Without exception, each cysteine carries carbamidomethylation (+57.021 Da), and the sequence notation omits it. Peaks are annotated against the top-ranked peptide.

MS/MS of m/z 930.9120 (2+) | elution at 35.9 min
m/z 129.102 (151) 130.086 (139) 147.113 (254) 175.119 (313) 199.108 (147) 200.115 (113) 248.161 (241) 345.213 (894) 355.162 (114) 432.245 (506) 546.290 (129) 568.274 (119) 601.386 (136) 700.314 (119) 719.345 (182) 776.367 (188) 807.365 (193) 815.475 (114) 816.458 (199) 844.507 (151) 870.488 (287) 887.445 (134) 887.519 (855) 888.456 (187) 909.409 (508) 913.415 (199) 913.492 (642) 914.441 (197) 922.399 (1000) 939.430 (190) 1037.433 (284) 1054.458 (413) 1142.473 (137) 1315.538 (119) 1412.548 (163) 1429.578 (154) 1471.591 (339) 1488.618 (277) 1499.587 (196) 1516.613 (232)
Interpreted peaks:
147.113,y1
248.161,y2
345.213,y3
432.245,y4
546.290,y5
807.365,y7
922.399,y8
1142.473,y10
200.115,b1
719.345,b6
776.367,b7
939.430,b8
1054.458,b9
1315.538,b11
1429.578,b12
1516.613,b13
129.102,y1-H2O
130.086,y1-NH3
1037.433,b9-NH3
1412.548,b12-NH3
1499.587,b13-NH3
1488.618,a13
199.108,internal PT
Rank 1: (+43.01)-RAETFAGYDCTNSPTK, probability 0.99
Elemental formula: C77H117N23O29S; Monoisotopic mass: 1859.8108 Da; Bond coverage: 10 of 15; Protein's organism: Homo sapiens; Measured neutral mass: 1859.809 Da

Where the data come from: The sample analysed here came from Homo sapiens. Sample details: clinical group: histologically normal; time: adult; material: CD4+ T cells; extract: basic reversed-phase peptide fractionation; method: basic reversed-phase fractionation, LTQ Orbitrap Elite; fraction: 22. Proteins were subjected to digestion with trypsin. Ion dissociation was performed by HCD.